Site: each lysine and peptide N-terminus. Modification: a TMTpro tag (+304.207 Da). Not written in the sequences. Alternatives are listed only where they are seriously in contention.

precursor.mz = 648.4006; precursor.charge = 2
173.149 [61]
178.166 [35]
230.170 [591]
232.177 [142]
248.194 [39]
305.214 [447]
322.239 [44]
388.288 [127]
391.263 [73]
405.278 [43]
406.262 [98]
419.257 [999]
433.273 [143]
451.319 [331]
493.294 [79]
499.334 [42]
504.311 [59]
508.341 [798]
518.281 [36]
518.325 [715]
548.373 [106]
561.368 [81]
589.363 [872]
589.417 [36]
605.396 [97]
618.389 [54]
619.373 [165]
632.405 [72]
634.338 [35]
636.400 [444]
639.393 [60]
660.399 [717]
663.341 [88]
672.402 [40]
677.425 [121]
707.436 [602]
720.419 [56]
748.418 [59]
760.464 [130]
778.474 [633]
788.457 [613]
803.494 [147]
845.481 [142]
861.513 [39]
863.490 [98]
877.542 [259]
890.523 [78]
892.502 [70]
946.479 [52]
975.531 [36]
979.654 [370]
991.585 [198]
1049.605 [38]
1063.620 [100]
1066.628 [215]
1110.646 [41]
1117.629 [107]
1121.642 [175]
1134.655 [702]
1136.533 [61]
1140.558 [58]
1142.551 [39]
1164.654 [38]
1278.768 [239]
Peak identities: 305.214 = tag ion, 391.263 = a1, 419.257 = b1, 451.319 = y1, 508.341 = y2, 518.325 = b2, 561.368 = a3, 589.363 = b3, 618.389 = y3-H2O, 619.373 = y3-NH3, 632.405 = a4, 636.400 = y3, 639.393 = prec-H2O 2+, 660.399 = b4, 707.436 = y4, 760.464 = a5, 778.474 = y5, 788.457 = b5, 845.481 = b6, 877.542 = y6
Potential peptides:
1) NVAAQGK: 99%
Modified residues: only the fixed ones; Elemental formula: C44[13C]14H100N12[15N]4O16; Share of listed intensity explained: 62%; Observed mass: 1294.787 Da; Specificity: one end was not made by the enzyme; Residues whose order the peaks leave open: none

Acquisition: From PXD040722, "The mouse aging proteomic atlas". Species: Mus musculus. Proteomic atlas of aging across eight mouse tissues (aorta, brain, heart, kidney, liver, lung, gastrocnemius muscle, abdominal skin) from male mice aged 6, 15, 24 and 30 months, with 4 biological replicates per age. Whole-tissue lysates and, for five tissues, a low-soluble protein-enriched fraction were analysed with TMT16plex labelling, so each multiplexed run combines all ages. Sample details: strain: C57BL/6J; genotype: wild type; mixed in run: ages 6, 15, 24 and 30 months. Peptides were generated by digestion with trypsin. The peptides were measured on Orbitrap Fusion Lumos.